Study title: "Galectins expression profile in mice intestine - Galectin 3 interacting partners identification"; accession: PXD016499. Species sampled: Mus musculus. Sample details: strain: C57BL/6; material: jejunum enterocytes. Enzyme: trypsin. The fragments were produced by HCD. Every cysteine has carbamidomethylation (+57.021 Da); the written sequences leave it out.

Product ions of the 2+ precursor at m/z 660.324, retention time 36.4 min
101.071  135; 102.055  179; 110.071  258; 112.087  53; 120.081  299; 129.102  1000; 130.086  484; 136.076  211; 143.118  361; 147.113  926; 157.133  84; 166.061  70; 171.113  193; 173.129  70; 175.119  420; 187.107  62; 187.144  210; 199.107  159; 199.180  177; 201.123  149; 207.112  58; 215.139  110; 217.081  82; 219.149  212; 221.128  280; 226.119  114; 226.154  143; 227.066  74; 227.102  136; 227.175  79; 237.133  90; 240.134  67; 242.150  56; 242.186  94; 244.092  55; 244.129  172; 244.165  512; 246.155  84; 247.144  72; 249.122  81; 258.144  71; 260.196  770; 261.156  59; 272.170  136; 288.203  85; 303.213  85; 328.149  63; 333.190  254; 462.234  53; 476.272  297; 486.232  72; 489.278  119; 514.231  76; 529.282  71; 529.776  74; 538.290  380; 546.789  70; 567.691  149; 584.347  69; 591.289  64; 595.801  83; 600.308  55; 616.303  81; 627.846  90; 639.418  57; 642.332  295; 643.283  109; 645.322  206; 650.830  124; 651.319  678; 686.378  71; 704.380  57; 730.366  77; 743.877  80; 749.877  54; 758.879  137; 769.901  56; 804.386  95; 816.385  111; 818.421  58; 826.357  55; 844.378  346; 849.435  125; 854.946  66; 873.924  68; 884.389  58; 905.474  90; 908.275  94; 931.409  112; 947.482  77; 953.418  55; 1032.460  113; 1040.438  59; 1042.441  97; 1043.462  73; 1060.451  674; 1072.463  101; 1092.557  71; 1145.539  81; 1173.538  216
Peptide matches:
  [Acetyl]-SDQSRLDSELK (85%)
  something else (15%)
PTMs: acetylation on the N-terminus; Formula: C53H90N16O23; Matched intensity: 44%; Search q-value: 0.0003; From protein: Keratin, type II cytoskeletal 1 (KRT1, P04264)
Fragment matches:
| m/z | ion |
|---|---|
| 129.102 | y1-H2O |
| 147.113 | y1 |
| 260.196 | y2 |
| 651.319 | precursor-H2O 2+ |
| 1060.451 | b9 |
| 130.086 | y1-NH3 |
| 538.290 | y9 2+ |
| 844.378 | b7 |
| 476.272 | y4 |
| 1173.538 | b10 |
| 102.055 | a1 |
| 101.071 | immonium Q |
| 1032.460 | a9 |
| 931.409 | b8 |
| 816.385 | a7 |
| 1042.441 | b9-H2O |
| 242.186 | y2-H2O |
| 595.801 | y10 2+ |
| 217.081 | a2 |
| 1145.539 | a10 |
| 227.066 | b2-H2O |
| 529.776 | y9-NH3 2+ |
| 529.282 | y9-H2O 2+ |
| 704.380 | y6 |
| 112.087 | immonium R-NH3 |